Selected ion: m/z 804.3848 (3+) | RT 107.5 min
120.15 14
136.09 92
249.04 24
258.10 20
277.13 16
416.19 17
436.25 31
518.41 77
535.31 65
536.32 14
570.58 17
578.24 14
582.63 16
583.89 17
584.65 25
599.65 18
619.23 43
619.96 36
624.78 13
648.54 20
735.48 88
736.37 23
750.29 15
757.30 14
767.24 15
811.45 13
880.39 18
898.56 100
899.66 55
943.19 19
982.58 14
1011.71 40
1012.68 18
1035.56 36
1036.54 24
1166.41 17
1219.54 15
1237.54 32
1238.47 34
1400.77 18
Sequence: (+57.02)-DIGRYEEDMAYLYSLVNFR (doubtful, 30%); or anything else (leaning, 70%)
Fragment assignments: {"imm F": 120.15, "imm Y": 136.09, "a(2)": 258.10, "y(3)": 436.25, "b(8)²⁺": 518.41, "y(4)": 535.31, "y(4) iso1": 536.32, "b(9)²⁺": 583.89, "b(10)²⁺": 619.23, "y(5)": 648.54, "y(6)": 735.48, "y(6) iso1": 736.37, "b(12)²⁺": 757.30, "y(7)-H2O": 880.39, "y(7)": 898.56, "y(7) iso1": 899.66, "y(8)": 1011.71, "y(8) iso1": 1012.68, "b(9)": 1166.41, "b(10)-H2O": 1219.54, "b(10)": 1237.54, "b(11)": 1400.77}

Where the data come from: The origin of the sample is Methylorubrum extorquens PA1. Experimental condition: strain: PA1; material: bacterial cells. The protein sample was treated with trypsin for digestion. Instrument: Orbitrap Fusion, HCD. Fragment tolerance: 0.5 m/z.